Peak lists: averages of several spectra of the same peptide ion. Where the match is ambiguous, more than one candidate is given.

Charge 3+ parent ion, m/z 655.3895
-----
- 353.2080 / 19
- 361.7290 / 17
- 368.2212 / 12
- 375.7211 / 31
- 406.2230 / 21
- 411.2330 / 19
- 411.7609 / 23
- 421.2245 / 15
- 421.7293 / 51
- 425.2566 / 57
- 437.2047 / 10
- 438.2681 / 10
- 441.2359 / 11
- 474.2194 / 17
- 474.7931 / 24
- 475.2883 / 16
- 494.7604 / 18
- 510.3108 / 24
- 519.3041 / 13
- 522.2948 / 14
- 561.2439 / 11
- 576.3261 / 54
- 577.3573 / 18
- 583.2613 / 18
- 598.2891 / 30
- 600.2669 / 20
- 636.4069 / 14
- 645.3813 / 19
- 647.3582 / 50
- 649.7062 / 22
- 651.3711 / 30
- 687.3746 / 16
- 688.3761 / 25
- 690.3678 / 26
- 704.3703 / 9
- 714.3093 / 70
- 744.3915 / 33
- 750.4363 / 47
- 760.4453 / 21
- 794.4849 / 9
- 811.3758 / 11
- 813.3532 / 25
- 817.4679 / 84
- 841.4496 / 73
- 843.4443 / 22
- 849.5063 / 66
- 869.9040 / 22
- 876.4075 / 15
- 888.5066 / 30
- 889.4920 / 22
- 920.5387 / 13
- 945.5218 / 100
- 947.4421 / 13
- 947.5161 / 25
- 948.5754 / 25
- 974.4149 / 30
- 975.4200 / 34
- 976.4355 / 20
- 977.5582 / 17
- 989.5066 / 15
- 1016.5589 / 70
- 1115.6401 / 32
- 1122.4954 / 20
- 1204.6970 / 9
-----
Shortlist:
1) PSKPLQVVVAGAGLAGLSTAK, probability 99%
Modifications: none
Matched intensity: 48%
Bonds covered: 12 of 20
Protein match: 15-cis-phytoene desaturase, chloroplastic/chromoplastic (PDS1, P49086)
Location: 93-113
Order not fixed by the main ion series: P1-Q6, S18-K21
Identified fragments: b7^2 at 375.72, y4 at 406.22, b8^2 at 425.26, int PLQV at 438.27, b9^2 at 474.79, b9^2 13C at 475.29, b10^2 at 510.31, y5 at 519.30, y6 at 576.33, int PLQVVV at 636.41, y7 at 647.36, parent-NH3^3 at 649.71, b6 at 651.37, b7 at 750.44, y8 at 760.45, y9 at 817.47, b8 at 849.51, y10 at 888.51, y11 at 945.52, b9 at 948.58, y12 at 1016.56, y13 at 1115.64, b13 at 1204.70

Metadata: The sample derives from Zea mays. Which fragmentation method? CID.